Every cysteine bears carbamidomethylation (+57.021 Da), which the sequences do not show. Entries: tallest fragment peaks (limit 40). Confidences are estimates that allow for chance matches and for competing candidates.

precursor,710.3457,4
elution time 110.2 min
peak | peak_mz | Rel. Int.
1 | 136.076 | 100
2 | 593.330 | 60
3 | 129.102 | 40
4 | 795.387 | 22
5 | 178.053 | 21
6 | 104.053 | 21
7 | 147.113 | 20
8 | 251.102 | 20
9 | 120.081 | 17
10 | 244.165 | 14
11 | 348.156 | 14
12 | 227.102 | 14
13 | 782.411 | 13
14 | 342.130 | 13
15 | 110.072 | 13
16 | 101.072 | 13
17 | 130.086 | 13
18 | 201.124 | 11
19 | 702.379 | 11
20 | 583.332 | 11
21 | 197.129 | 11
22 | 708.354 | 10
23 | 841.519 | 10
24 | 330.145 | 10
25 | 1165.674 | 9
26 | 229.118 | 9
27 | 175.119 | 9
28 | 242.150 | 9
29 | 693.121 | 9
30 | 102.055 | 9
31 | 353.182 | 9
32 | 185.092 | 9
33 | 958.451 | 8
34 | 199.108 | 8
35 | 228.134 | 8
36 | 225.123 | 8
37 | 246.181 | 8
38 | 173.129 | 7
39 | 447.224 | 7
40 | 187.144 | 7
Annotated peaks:
y1 +K	147.113
y2 +V	246.181
y5 +PSY	593.330
y6 +D	708.354
y7 +S	795.387
y8 +Y	958.451
b2 +TP	199.108
b10	1165.674
b10^2+	583.332
b14^2+	782.411
y1-H2O	129.102
y1-NH3	130.086
int PS	185.092
int PE	227.102
int LN	228.134
int YS	251.102
int PSY-H2O	330.145
int PED	342.130
int PSY	348.156
int PSYV	447.224
immonium E	102.055
immonium M	104.053
immonium Y	136.076
Hits:
1. TPLRDKLNINPEDGMADYSDPSYVK 90%
Modified residues: none; Calculated mass: 2837.3542 Da; Precursor error: -0.2 ppm; Explained intensity: 70%; Bonds covered: 9 of 24; Protein: Cell division cycle 5-like protein (CDC5L, Q99459); Order not fixed by the main ion series: T1-P2, L3-N10, P11-G14, M15-D17, P21-Y23

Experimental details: The sample was prepared from Homo sapiens. Protease used: trypsin. Fragmentation used: HCD.